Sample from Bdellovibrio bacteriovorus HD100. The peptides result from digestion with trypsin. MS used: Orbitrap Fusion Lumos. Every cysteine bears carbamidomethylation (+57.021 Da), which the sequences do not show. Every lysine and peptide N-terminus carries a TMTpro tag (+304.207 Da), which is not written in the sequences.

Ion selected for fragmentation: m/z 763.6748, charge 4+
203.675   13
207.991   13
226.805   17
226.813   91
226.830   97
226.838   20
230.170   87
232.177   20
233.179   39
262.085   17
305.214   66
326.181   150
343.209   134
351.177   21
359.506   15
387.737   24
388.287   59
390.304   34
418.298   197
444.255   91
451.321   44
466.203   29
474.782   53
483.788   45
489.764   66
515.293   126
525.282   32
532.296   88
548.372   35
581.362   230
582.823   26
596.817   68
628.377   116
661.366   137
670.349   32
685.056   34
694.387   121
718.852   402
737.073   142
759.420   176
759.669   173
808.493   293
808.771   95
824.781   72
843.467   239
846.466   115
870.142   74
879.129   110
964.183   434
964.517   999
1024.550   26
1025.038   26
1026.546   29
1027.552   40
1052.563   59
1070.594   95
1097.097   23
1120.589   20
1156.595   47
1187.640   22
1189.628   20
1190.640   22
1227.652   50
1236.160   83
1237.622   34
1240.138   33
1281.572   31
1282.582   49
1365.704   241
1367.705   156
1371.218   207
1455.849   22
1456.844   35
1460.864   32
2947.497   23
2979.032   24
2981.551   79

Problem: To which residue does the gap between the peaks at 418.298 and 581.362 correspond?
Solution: Subtraction gives 163.064, which matches the residue mass of tyrosine (Y) (163.063).

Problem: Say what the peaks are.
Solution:
| m/z | ion |
|---|---|
| 305.214 | whole tag |
| 326.181 | y3-NH3+ |
| 343.209 | y3+ |
| 390.304 | a1+ |
| 418.298 | b1+ |
| 444.255 | y4+ |
| 474.782 | b6++ |
| 515.293 | y5+ |
| 532.296 | b7++ |
| 581.362 | b2+ |
| 596.817 | b8++ |
| 628.377 | y6+ |
| 661.366 | b12+++ |
| 694.387 | b13+++ |
| 718.852 | b10++ |
| 737.073 | b14+++ |
| 759.420 | precursor-NH3++++ |
| 759.669 | precursor-NH3++++ 13C |
| 808.493 | y12++ |
| 808.771 | b16+++ |
| 843.467 | y8+ |
| 846.466 | b17+++ |
| 870.142 | b18+++ |
| 1052.563 | y16++ |
| 1070.594 | y10+ |
| 1187.640 | y19++ |
| 1227.652 | y20-NH3++ |
| 1236.160 | y20++ |

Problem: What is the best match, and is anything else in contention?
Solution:
1) LYPGGRDEEDLKVQSQLATPAR: 0.99

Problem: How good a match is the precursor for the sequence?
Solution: Taking 763.6734 as the calculated m/z, the error equals +1.8 ppm.

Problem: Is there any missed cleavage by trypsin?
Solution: It contains 2, located after R6 and K12.

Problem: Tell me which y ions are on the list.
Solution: y3, y4, y5, y6, y8, y10, y12, y16, y19 and y20.